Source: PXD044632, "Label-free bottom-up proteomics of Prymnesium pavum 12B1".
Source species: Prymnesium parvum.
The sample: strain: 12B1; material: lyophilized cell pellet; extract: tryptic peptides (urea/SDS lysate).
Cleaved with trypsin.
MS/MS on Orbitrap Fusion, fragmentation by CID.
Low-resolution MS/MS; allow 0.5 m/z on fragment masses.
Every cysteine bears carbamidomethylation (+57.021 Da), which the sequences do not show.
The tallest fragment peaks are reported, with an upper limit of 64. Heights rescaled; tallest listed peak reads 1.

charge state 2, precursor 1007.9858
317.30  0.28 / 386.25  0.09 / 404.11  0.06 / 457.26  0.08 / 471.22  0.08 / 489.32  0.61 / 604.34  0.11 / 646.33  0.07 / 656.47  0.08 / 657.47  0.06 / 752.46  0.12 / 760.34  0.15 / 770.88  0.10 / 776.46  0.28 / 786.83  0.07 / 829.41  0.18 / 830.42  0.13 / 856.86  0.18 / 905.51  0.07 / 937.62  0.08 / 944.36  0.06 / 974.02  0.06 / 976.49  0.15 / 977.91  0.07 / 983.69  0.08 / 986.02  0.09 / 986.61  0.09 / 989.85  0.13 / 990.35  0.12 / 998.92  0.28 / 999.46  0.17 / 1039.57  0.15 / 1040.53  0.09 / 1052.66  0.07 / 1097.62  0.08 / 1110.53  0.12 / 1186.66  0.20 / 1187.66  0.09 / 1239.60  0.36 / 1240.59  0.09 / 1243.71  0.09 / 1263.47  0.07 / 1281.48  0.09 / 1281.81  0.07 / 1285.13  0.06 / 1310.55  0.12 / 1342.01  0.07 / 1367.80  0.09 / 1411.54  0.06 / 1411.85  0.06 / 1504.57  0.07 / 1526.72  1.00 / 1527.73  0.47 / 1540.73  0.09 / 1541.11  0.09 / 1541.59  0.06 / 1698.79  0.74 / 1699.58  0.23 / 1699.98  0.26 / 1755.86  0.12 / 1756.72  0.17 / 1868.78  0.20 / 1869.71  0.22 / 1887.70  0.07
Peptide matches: {"(+42.01)-METAPTRPIAEATDGDGLK": "99%"}
Modifications: acetylation on the N-terminus
Precursor mass error: -5.3 ppm
Bond coverage: 13 of 18
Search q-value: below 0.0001
Source protein: Uncharacterized protein (AB1Y20_007663, A0AB34IW11)
Protein positions: 1-19
Taxon: Prymnesium parvum
Observed mass: 2013.957 Da
Order not fixed by the main ion series: M1-E2, P5-R7, P8-I9, G15-D16
Annotation:
317.30  0.28 (y3) / 386.25  0.09 (b3-H2O) / 404.11  0.06 (b3) / 457.26  0.08 (b4-H2O) / 471.22  0.08 (y5-H2O) / 489.32  0.61 (y5) / 604.34  0.11 (y6) / 646.33  0.07 (n/a) / 656.47  0.08 (n/a) / 657.47  0.06 (n/a) / 752.46  0.12 (n/a) / 760.34  0.15 (n/a) / 770.88  0.10 (y15++) / 776.46  0.28 (y8) / 786.83  0.07 (n/a) / 829.41  0.18 (b7) / 830.42  0.13 (n/a) / 856.86  0.18 (y17++) / 905.51  0.07 (y9) / 937.62  0.08 (n/a) / 944.36  0.06 (n/a) / 974.02  0.06 (n/a) / 976.49  0.15 (y10) / 977.91  0.07 (n/a) / 983.69  0.08 (n/a) / 986.02  0.09 (n/a) / 986.61  0.09 (n/a) / 989.85  0.13 (n/a) / 990.35  0.12 (n/a) / 998.92  0.28 (prec-H2O++) / 999.46  0.17 (n/a) / 1039.57  0.15 (b9) / 1040.53  0.09 (b9 iso1) / 1052.66  0.07 (n/a) / 1097.62  0.08 (n/a) / 1110.53  0.12 (b10) / 1186.66  0.20 (y12) / 1187.66  0.09 (y12 iso1) / 1239.60  0.36 (b11) / 1240.59  0.09 (b11 iso1) / 1243.71  0.09 (n/a) / 1263.47  0.07 (n/a) / 1281.48  0.09 (n/a) / 1281.81  0.07 (n/a) / 1285.13  0.06 (n/a) / 1310.55  0.12 (b12) / 1342.01  0.07 (n/a) / 1367.80  0.09 (n/a) / 1411.54  0.06 (n/a) / 1411.85  0.06 (b13) / 1504.57  0.07 (n/a) / 1526.72  1.00 (b14) / 1527.73  0.47 (b14 iso1) / 1540.73  0.09 (y15) / 1541.11  0.09 (n/a) / 1541.59  0.06 (n/a) / 1698.79  0.74 (b16) / 1699.58  0.23 (n/a) / 1699.98  0.26 (n/a) / 1755.86  0.12 (b17) / 1756.72  0.17 (n/a) / 1868.78  0.20 (b18) / 1869.71  0.22 (b18 iso1) / 1887.70  0.07 (n/a)